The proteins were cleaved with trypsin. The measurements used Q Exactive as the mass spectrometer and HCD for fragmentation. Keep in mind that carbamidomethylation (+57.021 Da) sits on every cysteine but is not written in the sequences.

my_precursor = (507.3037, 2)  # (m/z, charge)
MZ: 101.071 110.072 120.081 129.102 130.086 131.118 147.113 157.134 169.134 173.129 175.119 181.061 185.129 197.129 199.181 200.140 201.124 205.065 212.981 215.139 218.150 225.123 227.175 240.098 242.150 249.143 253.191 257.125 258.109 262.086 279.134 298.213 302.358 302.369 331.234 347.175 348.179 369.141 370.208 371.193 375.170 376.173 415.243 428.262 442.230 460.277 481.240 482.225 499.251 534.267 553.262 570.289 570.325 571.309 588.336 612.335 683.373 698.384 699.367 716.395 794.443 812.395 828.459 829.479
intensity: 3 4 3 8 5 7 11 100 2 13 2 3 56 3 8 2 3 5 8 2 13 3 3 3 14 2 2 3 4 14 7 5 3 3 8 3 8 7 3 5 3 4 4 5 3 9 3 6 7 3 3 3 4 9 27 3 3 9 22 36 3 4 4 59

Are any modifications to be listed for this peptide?
No modifications to list.

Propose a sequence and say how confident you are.
ALLQQELAK (99%)

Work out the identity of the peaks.
immonium Q 101.07, y1-H2O 129.10, y1-NH3 130.09, y1 147.11, a2 157.13, b2 185.13, int. LL-CO 199.18, y2-H2O 200.14, y2-NH3 201.12, y2 218.15, int. LL 227.18, int. QE-H2O 240.10, int. LQ 242.15, int. QQ 257.13, int. QE 258.11, b3 298.21, y3 331.23, int. LQQ 370.21, int. QEL 371.19, y7++ 415.24, int. QELA 442.23, y4 460.28, int. LQQE 499.25, y5-H2O 570.33, y5-NH3 571.31, y5 588.34, b6 683.37, y6-H2O 698.38, y6-NH3 699.37, y6 716.40, y7 829.48

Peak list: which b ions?
b2, b3 and b6.

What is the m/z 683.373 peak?
Peak at m/z 683.373, assigned b6: the first 6 residues (ALLQQE), charge 1+.

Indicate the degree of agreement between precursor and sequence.
Against the calculated m/z of 507.3031, the error is +1.1 ppm.